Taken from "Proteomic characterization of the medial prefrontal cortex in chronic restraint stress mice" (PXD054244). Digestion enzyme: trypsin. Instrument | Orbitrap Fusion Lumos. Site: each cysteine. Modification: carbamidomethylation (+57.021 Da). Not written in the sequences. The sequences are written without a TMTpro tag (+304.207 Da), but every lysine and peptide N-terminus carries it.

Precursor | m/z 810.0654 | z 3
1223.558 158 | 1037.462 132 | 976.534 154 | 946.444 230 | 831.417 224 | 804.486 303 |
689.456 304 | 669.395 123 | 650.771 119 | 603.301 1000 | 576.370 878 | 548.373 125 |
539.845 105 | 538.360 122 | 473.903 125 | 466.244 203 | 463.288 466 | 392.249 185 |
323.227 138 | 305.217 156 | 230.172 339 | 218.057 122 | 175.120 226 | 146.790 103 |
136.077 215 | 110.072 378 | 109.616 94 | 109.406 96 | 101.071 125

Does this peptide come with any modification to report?
Nope.

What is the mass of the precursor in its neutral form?
Result 2427.174 Da; calc: (m/z − 1.00728) × 3.

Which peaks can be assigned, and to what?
{"175.120": "y1", "466.244": "y4", "603.301": "y5", "831.417": "y7", "946.444": "y8", "1223.558": "y10", "392.249": "b1", "463.288": "b2", "576.370": "b3", "689.456": "b4", "804.486": "b5", "976.534": "b7", "548.373": "a3", "101.071": "imm. Q", "110.072": "imm. H", "136.077": "imm. Y", "305.217": "cleaved tag"}

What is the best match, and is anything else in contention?
SALLDGDTQNYDLDHGFSR
Match confidence: high

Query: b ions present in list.
b1, b2, b3, b4, b5 and b7.

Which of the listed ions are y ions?
y1, y4, y5, y7, y8 and y10.

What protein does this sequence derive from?
BTB/POZ domain-containing protein 9 (Btbd9, Q8C726), residues 293 to 311.